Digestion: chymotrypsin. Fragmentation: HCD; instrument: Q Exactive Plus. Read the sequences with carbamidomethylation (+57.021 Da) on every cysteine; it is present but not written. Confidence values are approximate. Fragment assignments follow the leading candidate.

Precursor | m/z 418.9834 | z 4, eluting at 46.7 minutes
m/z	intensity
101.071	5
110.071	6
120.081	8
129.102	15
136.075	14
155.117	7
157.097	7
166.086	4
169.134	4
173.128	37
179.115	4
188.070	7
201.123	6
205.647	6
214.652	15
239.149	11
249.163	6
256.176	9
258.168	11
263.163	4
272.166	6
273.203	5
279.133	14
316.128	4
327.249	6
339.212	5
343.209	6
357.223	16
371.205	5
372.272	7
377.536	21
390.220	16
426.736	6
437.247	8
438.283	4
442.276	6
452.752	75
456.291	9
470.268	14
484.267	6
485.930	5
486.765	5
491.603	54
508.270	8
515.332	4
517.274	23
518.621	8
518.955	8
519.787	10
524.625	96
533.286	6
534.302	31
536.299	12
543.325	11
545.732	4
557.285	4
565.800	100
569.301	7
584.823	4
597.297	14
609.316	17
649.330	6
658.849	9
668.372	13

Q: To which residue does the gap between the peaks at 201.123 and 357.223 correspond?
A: That is a gap of 156.100, so it matches arginine (R) (residue mass 156.101).

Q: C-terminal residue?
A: Tyrosine, i.e. Y.

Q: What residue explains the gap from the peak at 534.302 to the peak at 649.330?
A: The observed gap, 115.028, agrees with the residue mass of aspartate (D), 115.027.

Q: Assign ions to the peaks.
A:
y2 279.133
y4 534.302
y5 649.330
y7²⁺ 452.752
y8²⁺ 517.274
y9²⁺ 565.800
y9³⁺ 377.536
y10²⁺ 609.316
y11²⁺ 658.849
y12³⁺ 491.603
y13³⁺ 524.625
b2 201.123
b3 357.223
b3²⁺ 179.115
b4 456.291
b5 543.325
b5²⁺ 272.166
y8-H2O²⁺ 508.270
y9-NH3²⁺ 557.285
b3-H2O 339.212
b4-H2O 438.283
b5-H2O²⁺ 263.163
a2 173.128
a5 515.332
VR internal 256.176
RVS internal 343.209
VRD internal 371.205
VRVS internal 442.276
VRDV internal 470.268
PEVRD internal 597.297
Y immonium 136.075

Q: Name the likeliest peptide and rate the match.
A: TVRVSPEVRDVRPY
Match probability: 0.99